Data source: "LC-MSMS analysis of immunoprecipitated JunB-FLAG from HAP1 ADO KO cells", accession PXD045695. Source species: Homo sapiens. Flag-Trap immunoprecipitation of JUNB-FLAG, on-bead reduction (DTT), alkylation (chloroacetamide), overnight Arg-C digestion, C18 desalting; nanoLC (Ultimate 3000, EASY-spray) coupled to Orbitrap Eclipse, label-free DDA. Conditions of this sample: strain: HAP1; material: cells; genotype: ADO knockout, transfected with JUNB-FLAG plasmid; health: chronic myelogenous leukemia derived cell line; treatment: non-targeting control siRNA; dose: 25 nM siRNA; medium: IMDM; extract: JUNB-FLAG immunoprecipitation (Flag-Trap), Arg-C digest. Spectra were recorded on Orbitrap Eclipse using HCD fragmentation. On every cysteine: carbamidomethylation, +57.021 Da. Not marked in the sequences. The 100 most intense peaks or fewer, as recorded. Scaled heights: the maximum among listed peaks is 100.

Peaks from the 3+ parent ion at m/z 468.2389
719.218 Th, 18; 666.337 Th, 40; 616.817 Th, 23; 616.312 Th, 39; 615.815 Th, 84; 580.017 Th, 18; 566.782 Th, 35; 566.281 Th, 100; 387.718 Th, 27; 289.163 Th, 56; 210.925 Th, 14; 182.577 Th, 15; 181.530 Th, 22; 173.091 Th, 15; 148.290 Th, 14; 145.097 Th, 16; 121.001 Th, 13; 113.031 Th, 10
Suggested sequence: ATVNQDTRLDNR (very likely)
Mods: none
Chemical formula: C55H95N21O22
Mass error: -0.8 ppm
Backbone bonds with an ion: 5 of 11
Source protein: Aspartate--tRNA ligase, cytoplasmic (DARS1, P14868)
Protein's organism: Homo sapiens
Precursor neutral mass: 1401.695 Da
Residues the ladder does not order: N4-D6, T7-D10, N11-R12
Ion assignments:
mz,ion
289.16,y2+
387.72,y6++
566.28,y9++
615.82,y10++
666.34,y11++
173.09,b2+
145.10,a2+
566.78,y9++ iso1
616.31,y10++ iso1
616.82,y10++ iso2